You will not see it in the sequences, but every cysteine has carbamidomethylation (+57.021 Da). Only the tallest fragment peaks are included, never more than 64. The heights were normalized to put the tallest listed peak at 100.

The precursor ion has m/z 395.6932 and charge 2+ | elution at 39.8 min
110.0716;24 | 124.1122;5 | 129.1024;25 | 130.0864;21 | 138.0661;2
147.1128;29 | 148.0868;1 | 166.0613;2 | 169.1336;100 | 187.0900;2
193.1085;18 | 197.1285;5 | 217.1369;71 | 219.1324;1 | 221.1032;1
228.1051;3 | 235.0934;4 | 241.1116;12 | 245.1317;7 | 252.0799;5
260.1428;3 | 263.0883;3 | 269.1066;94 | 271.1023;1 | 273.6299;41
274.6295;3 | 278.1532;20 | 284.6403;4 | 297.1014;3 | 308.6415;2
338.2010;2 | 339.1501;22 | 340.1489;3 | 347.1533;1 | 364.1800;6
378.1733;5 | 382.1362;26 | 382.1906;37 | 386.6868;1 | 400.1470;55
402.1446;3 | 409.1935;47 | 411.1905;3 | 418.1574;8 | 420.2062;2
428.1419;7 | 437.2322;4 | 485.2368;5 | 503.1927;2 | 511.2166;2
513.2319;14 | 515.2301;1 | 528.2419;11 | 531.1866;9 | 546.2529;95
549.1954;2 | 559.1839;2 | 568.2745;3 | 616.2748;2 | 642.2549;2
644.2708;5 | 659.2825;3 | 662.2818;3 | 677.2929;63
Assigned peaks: immonium H 110.0716, y1-H2O 129.1024, y1-NH3 130.0864, y1 147.1128, a2 217.1369, internal MM-CO 235.0934, internal MH-CO 241.1116, b2 245.1317, y2-H2O 260.1428, internal MM 263.0883, internal MH 269.1066, y4++ 273.6299, y2 278.1532, y5++ 339.1501, b3-H2O 364.1800, b3 382.1906, precursor-H2O++ 386.6868, internal MHM 400.1470, y3 409.1935, a4 485.2368, b4 513.2319, y4-H2O 528.2419, internal MHMM 531.1866, y4 546.2529, a5 616.2748, b5 644.2708, y5 677.2929
Top hit: LMHMMK
Reliability: almost certain
Modifications: none
Chemical formula: C33H59N9O7S3
Theoretical neutral mass: 789.3700 Da
Precursor mass error: +2.4 ppm
Explained intensity: 75%
Backbone bonds with an ion: 5 of 5
Taxon: Homo sapiens
Observed mass: 789.372 Da
Order not fixed by the main ion series: none

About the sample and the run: The sample is from Homo sapiens. Peptide fragmentation: HCD.